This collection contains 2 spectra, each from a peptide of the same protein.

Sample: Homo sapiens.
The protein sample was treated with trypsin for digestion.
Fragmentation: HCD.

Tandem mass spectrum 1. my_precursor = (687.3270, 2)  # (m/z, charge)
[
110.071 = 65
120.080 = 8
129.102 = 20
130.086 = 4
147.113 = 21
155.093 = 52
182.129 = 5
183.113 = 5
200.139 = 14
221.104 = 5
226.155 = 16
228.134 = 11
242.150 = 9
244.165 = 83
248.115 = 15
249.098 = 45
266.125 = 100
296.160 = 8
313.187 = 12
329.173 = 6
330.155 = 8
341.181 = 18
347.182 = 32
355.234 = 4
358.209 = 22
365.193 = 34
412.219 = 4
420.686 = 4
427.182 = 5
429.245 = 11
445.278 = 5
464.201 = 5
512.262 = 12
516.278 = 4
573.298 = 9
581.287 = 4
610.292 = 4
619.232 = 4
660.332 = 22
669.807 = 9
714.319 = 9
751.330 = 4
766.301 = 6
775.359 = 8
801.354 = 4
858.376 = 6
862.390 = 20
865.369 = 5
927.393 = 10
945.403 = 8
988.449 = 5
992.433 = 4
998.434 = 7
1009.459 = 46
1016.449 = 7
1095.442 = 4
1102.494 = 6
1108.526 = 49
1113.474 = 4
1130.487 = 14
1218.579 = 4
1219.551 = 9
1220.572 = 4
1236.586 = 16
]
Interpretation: HQVFSDSGSANPK
Confidence: confident, 99%
Marked peaks: 110.071 immonium H | 120.080 immonium F | 129.102 y1-H2O | 130.086 y1-NH3 | 147.113 y1 | 200.139 int QV-CO | 226.155 y2-H2O | 228.134 int QV | 244.165 y2 | 248.115 b2-H2O | 249.098 b2-NH3 | 266.125 b2 | 341.181 y3-NH3 | 347.182 b3-H2O | 358.209 y3 | 365.193 b3 | 412.219 y4-NH3 | 420.686 b8-H2O++ | 429.245 y4 | 464.201 b9-H2O++ | 512.262 b4 | 516.278 y5 | 573.298 y6 | 581.287 b5-H2O | 660.332 y7 | 714.319 b6 | 775.359 y8 | 801.354 b7 | 858.376 b8 | 862.390 y9 | 927.393 b9-H2O | 945.403 b9 | 988.449 a10 | 992.433 y10-NH3 | 998.434 b10-H2O | 1009.459 y10 | 1016.449 b10 | 1102.494 a11 | 1108.526 y11 | 1130.487 b11 | 1218.579 y12-H2O | 1219.551 y12-NH3 | 1236.586 y12

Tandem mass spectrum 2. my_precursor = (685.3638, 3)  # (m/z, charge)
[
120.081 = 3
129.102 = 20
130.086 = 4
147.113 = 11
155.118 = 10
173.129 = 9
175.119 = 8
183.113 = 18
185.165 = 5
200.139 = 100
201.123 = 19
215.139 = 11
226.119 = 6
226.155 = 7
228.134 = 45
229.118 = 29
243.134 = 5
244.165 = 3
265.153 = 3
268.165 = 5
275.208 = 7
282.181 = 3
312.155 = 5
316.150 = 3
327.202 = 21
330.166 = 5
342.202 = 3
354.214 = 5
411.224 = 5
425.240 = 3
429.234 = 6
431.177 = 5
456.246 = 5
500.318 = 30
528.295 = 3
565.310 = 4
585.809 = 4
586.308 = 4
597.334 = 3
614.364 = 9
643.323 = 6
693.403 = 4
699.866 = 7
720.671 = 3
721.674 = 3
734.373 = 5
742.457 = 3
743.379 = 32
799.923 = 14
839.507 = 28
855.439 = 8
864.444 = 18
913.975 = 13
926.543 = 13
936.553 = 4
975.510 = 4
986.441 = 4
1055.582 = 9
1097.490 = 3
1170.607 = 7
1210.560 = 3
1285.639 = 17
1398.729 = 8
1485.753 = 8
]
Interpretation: NLVEISLDDESPKNPQKK
Confidence: confident, 99%
Marked peaks: 129.102 y1-H2O | 130.086 y1-NH3 | 147.113 y1 | 173.129 int IS-CO | 183.113 int IS-H2O | 200.139 a2 | 201.123 int IS | 215.139 int EI-CO | 226.119 int PQ | 226.155 int PK | 228.134 b2 | 229.118 int VE | 243.134 int EI | 275.208 y2 | 312.155 int EIS-H2O | 316.150 int SLD | 327.202 b3 | 330.166 int EIS | 342.202 int LVE | 354.214 int PQK | 429.234 int VEIS | 431.177 int SLDD | 456.246 b4 | 500.318 y4 | 528.295 y9++ | 565.310 int PKNPQ | 585.809 y10++ | 586.308 y10++ isotope | 597.334 y5-NH3 | 614.364 y5 | 643.323 y11++ | 693.403 int PKNPQK | 699.866 y12++ | 734.373 y13-H2O++ | 742.457 y6 | 743.379 y13++ | 799.923 y14++ | 839.507 y7 | 855.439 y15-H2O++ | 864.444 y15++ | 913.975 y16++ | 926.543 y8 | 1055.582 y9 | 1170.607 y10 | 1285.639 y11 | 1398.729 y12 | 1485.753 y13

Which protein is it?
Acrosomal protein KIAA1210 (KIAA1210, Q9ULL0).